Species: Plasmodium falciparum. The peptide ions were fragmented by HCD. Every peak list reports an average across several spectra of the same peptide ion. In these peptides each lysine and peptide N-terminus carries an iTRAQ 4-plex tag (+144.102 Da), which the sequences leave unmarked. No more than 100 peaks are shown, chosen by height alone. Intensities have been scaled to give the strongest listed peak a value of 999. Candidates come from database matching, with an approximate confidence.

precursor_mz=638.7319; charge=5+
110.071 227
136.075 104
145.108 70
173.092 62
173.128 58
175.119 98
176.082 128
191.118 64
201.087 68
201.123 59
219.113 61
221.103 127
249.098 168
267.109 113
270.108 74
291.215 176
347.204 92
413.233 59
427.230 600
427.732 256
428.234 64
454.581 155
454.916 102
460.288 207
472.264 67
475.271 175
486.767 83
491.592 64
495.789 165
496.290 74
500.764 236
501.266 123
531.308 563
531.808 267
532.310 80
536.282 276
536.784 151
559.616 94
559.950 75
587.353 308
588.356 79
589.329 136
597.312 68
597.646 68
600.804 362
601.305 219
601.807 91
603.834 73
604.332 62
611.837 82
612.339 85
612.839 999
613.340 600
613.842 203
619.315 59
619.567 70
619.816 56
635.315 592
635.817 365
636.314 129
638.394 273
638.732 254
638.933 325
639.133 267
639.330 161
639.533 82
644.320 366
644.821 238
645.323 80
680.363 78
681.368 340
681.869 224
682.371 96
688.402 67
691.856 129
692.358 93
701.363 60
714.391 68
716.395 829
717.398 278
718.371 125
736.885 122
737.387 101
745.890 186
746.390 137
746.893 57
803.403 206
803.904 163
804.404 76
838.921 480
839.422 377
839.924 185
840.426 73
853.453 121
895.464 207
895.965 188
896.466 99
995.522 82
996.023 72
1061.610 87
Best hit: ITDLEHFAESLIADEHYAKEEIATR
Confidence: 0.99
Mods: only the fixed ones
Elemental formula: C136[13C]6H221N35[15N]2O46
Explained intensity: 84%
Residues the ladder does not order: I1-L4, A23-T24
Fragment annotation: y9²⁺ at 612.839 | b5 at 716.395 | y9²⁺ iso1 at 613.340 | b6²⁺ at 427.230 | y8²⁺ at 531.308 | y13²⁺ at 838.921 | y13²⁺ iso1 at 839.422 | b10²⁺ at 644.320 | b9²⁺ at 600.804 | y10²⁺ at 681.368 | p⁵⁺ iso1 at 638.933 | b4 at 587.353 | b5 iso1 at 717.398 | b8²⁺ at 536.282 | y8²⁺ iso1 at 531.808 | p⁵⁺ iso2 at 639.133 | b6²⁺ iso1 at 427.732 | p⁵⁺ at 638.732 | b10²⁺ iso1 at 644.821 | b7²⁺ at 500.764 | immonium H at 110.071 | y10²⁺ iso1 at 681.869 | b9²⁺ iso1 at 601.305 | y4 at 460.288 | y14²⁺ at 895.464 | y12²⁺ at 803.403 | y9²⁺ iso2 at 613.842 | y14²⁺ iso1 at 895.965 | y11²⁺ at 745.890 | y13²⁺ iso2 at 839.924 | int. EH-H2O at 249.098 | y7²⁺ at 495.789 | y12²⁺ iso1 at 803.904 | p⁵⁺ iso3 at 639.330 | y10³⁺ at 454.581 | b8²⁺ iso1 at 536.784 | y11²⁺ iso1 at 746.390 | y5 at 589.329 | b11-H2O²⁺ at 691.856 | y6 at 718.371 | b7²⁺ iso1 at 501.266 | y11-H2O²⁺ at 736.885 | b6 at 853.453 | int. EH at 267.109 | immonium Y at 136.075 | y10³⁺ iso1 at 454.916 | y11-H2O²⁺ iso1 at 737.387 | y14²⁺ iso2 at 896.466 | y1 at 175.119 | y10²⁺ iso2 at 682.371 | y13³⁺ at 559.616 | b11-H2O²⁺ iso1 at 692.358 | y3 at 347.204 | b9²⁺ iso2 at 601.807 | y8 at 1061.610 | y16²⁺ at 995.522 | b10²⁺ iso2 at 645.323 | y8²⁺ iso2 at 532.310 | b4 iso1 at 588.356 | y12²⁺ iso2 at 804.404 | y13³⁺ iso1 at 559.950 | y7²⁺ iso1 at 496.290 | y13²⁺ iso3 at 840.426 | y9-H2O²⁺ at 603.834 | y16²⁺ iso1 at 996.023 | cleaved tag at 145.108 | y14³⁺ iso1 at 597.646 | int. AE at 201.087 | y14³⁺ at 597.312 | a5 at 688.402 | b6²⁺ iso2 at 428.234 | int. FA-CO at 191.118 | y9-H2O²⁺ iso1 at 604.332 | int. AT at 173.092 | int. FA at 219.113 | int. LIAD at 413.233 | int. SL at 201.123 | int. SL-CO at 173.128 | y11²⁺ iso2 at 746.893